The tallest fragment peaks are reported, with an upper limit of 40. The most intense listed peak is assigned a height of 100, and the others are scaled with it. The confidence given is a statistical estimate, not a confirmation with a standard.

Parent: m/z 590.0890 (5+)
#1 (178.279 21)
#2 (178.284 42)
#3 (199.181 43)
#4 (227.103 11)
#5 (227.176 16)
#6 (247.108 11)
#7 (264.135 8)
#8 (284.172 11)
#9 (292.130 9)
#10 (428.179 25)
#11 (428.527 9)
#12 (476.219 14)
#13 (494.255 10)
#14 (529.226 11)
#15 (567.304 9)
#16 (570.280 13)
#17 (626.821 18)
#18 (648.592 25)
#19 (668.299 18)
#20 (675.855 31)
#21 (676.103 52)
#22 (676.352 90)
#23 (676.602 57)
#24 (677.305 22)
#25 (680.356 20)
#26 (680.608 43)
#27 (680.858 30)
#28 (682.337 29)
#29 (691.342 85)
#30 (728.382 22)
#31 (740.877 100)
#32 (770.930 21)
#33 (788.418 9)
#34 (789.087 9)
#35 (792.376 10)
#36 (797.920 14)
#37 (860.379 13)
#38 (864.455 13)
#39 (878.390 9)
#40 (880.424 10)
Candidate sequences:
* QYSQEELKEM(ox)ALVEIAHELFEEHK (prob. 90%)
Modifications: oxidation on M10
Calculated mass: 2945.4117 Da
Error: -1.0 ppm
Share of listed intensity explained: 36%
Bonds covered: 8 of 23
Precursor neutral mass: 2945.409 Da
Fragment matches:
264.14: a2
284.17: y2
292.13: b2
476.22: int. KEM(ox)A
494.26: y12^3
570.28: y9^2
626.82: y10^2
668.30: b11-H2O^2
677.31: b11^2
682.34: y11-H2O^2
691.34: y11^2
740.88: y12^2
788.42: y13-H2O^2
860.38: b7-H2O
878.39: b7

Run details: For digestion, trypsin was used. Acquired on Orbitrap Fusion Lumos.